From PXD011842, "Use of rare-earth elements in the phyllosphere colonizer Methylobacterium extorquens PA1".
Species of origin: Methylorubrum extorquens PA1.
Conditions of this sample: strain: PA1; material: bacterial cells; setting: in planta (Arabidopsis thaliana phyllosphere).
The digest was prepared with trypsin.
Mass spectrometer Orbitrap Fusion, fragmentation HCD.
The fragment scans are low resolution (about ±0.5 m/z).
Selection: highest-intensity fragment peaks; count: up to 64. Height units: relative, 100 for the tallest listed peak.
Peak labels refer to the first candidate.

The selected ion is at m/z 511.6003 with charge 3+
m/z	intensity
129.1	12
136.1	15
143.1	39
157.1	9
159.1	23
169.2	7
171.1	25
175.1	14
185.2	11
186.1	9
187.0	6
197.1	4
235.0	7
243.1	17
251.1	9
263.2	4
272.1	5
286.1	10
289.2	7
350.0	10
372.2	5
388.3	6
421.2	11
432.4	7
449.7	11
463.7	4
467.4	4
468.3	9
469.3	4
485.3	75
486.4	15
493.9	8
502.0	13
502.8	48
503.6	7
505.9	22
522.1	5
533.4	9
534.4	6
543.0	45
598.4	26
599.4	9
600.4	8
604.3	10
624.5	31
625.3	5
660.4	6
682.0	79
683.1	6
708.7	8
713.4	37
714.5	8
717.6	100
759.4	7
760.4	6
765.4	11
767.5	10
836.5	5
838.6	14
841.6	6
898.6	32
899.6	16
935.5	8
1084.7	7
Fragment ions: 175.1: y1 +R, 289.2: y2 +N, 388.3: y3 +V, 485.3: y4 +P, 243.1: y4 2+, 598.4: y5 +L, 713.4: y6 +D, 841.6: y7 +K, 898.6: y8 +G, 449.7: y8 2+, 1084.7: y9 +W, 543.0: y9 2+, 624.5: y10 2+ +Y, 682.0: y11 2+ +D, 717.6: y12 2+ +A, 171.1: b2 +VA, 286.1: b3 +D, 935.5: b8, 157.1: y1-H2O, 272.1: y2-NH3, 143.1: a2, 421.2: y7 2+ or a4, 468.3: b8 2+ or y4-NH3, 505.9: prec-H2O 3+, 136.1: imm Y, 159.1: imm W, 486.4: y4 iso1, 599.4: y5 iso1, 714.5: y6 iso1, 899.6: y8 iso1
Assignment: VADYWGKDLPVNR
ID confidence: confident
Other candidates: none found
Modified residues: none; Calculated mass: 1531.7783 Da; Matched intensity: 71%; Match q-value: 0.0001; Observed mass: 1531.779 Da; Stretches of unproven order: none